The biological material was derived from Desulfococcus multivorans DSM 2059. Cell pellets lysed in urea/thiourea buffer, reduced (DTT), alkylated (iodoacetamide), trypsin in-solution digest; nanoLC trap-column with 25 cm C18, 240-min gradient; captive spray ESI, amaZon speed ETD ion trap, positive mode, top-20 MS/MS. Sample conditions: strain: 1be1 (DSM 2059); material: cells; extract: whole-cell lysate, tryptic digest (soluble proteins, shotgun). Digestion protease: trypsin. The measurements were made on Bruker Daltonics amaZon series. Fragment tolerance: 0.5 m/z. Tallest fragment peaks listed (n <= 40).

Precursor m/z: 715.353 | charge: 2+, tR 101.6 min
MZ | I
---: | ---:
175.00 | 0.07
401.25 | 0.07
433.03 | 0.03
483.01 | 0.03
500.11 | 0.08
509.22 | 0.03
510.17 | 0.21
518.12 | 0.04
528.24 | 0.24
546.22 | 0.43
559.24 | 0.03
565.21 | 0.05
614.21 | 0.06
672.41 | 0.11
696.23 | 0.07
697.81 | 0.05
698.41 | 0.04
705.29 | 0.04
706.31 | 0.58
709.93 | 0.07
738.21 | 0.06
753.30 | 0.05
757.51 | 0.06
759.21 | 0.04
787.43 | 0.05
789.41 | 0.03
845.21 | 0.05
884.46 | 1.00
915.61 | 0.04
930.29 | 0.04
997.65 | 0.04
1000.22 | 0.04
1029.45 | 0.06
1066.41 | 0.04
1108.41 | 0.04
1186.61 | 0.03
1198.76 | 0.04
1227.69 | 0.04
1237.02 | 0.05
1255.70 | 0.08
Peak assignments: 401.25 = y3 +LIR; 672.41 = y6 +GDV; 787.43 = y7 +D; 884.46 = y8 +P; 997.65 = y9 +L; 614.21 = y11^2+ +DD; 433.03 = b4; 546.22 = b5 +L; 930.29 = b9; 1029.45 = b10 +V; 1255.70 = b12 +LI; 528.24 = b5-18; 706.31 = prec-18^2+
Call: TTDDLPDGDVLIR
Match confidence: confident, 99%
Mods: none; Calculated mass: 1428.7096 Da; Intensity explained: 67%; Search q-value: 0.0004; Observed mass: 1428.691 Da; Order not fixed by the main ion series: G8-D9